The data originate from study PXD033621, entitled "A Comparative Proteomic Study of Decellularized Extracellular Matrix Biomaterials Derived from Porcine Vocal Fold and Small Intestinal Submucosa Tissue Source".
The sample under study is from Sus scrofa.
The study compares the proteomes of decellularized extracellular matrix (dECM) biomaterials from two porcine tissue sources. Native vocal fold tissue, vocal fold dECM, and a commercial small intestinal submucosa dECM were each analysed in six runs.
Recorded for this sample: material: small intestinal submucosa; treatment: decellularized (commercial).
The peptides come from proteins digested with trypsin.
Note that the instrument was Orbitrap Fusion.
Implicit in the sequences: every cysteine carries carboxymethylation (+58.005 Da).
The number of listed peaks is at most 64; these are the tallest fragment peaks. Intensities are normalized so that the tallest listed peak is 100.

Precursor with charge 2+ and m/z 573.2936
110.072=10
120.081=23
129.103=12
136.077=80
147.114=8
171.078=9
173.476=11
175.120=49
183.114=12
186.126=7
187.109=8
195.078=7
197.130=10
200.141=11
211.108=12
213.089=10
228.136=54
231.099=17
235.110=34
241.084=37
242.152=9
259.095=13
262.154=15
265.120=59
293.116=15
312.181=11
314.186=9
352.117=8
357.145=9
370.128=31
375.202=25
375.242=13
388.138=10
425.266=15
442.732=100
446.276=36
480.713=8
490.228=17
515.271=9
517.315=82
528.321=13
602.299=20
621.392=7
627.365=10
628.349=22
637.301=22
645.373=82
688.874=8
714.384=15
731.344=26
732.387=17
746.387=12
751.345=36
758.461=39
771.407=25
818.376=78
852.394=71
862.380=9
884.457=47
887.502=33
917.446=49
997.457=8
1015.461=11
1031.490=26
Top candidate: EEELQAALSR [99%]
Formula: C47H80N14O19
Error: +0.2 ppm
Share of listed intensity explained: 31%
Bonds covered: 8 of 9
Annotation: {"175.120": "y1+", "231.099": "a2+", "241.084": "b2-H2O+", "259.095": "b2+", "262.154": "y2+", "314.186": "y6-H2O++", "370.128": "b3-H2O+", "375.242": "y3+", "388.138": "b3+", "446.276": "y4+", "517.315": "y5+", "627.365": "y6-H2O+", "628.349": "y6-NH3+", "645.373": "y6+", "758.461": "y7+", "887.502": "y8+"}